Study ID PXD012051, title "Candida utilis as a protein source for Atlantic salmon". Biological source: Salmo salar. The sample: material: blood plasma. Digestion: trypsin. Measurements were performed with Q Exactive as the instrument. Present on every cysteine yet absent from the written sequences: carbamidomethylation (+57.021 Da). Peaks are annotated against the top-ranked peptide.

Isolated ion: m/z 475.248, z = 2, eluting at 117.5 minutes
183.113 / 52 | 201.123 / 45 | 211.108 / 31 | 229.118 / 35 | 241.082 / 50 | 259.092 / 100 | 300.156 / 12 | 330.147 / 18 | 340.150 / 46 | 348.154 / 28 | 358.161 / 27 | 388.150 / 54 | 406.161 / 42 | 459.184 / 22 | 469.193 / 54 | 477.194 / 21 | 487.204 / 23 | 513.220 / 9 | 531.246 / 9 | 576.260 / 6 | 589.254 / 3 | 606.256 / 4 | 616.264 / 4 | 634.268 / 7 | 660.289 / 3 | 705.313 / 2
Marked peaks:
229.118,b2
358.161,b3
487.204,b4
634.268,b5
705.313,b6
211.108,b2-H2O
340.150,b3-H2O
469.193,b4-H2O
616.264,b5-H2O
201.123,a2
330.147,int. EFA-H2O
348.154,int. EFA
388.150,int. EEF-H2O
406.161,int. EEF
477.194,int. EEFA
Possible peptides:
  EVEEFALL, probability 0.98
Chemical formula: C44H68N8O15; Calculated monoisotopic mass: 948.4804 Da; Intensity explained: 62%; Cleavages seen: 5 of 7; Precursor neutral mass: 948.481 Da; Peptide ends: one end was not made by the enzyme; Order not fixed by the main ion series: E1-V2